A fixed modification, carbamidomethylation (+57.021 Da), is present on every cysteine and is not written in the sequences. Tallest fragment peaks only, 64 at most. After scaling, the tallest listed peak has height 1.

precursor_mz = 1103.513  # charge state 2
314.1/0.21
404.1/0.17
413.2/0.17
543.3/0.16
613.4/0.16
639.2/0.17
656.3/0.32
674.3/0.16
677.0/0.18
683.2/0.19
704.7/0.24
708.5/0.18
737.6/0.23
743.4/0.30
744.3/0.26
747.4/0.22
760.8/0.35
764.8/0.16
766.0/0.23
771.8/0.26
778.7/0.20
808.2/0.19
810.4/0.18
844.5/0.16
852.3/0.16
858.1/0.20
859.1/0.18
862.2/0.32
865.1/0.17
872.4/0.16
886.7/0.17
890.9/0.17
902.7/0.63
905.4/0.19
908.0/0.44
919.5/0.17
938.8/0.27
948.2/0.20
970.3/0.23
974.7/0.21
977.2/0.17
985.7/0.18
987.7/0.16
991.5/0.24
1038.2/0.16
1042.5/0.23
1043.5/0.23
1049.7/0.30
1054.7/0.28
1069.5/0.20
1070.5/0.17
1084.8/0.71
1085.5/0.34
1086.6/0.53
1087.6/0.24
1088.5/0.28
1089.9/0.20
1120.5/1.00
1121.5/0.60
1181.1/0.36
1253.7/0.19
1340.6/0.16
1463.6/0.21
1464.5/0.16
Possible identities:
- EAIVDQSPFVPEETMEEQK | 60%
Peak assignments:
- y3, 404.1
- y9, 1120.5
- y12, 1463.6
- b3, 314.1
- b4, 413.2
- b6, 656.3
- b7, 743.4
- b10, 1086.6
- y6-18, 747.4
- b6-17, 639.2
- b10-17, 1069.5
- b10 isotope, 1087.6
- y9 isotope, 1121.5
- y12 isotope, 1464.5

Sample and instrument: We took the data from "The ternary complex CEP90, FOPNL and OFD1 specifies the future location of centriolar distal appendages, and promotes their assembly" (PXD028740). The sample under study is from Homo sapiens. Conditions of this sample: strain: HEK293 Flp-In T-REx; material: centrosome-nucleus complexes; extract: streptavidin pull-down (BioID). enzyme=trypsin. Setup: Orbitrap Fusion, CID. Fragment masses are of low resolution, good to about 0.5 m/z.